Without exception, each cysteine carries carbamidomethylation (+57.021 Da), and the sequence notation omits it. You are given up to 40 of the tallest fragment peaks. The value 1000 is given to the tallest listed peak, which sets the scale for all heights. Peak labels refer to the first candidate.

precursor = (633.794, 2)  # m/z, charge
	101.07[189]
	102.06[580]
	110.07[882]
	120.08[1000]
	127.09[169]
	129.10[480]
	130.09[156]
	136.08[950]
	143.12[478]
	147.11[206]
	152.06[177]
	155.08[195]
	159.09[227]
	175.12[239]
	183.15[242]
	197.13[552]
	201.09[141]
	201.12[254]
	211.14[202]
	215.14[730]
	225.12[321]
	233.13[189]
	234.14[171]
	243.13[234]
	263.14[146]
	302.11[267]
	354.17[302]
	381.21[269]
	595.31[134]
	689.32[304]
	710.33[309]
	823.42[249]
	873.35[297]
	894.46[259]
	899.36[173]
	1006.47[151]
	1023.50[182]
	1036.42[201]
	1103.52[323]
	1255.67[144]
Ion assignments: Imm-H 110.07 | Imm-F 120.08 | Imm-Y 136.08 | a2 233.13 | b8 899.36 | y9 1006.47 | b9 1036.42 | y10 1103.52
ID: YPGSTFMDHVL
Confidence: 0.70
Precursor neutral mass: 1265.573 Da

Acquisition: organism=Mus musculus. Sample details: strain: NOD; material: pancreatic islets. Enzyme: trypsin. The measurements were made on timsTOF. These are deconvoluted peaks, so an ion of higher charge, the precursor included, can appear at its 1+ m/z.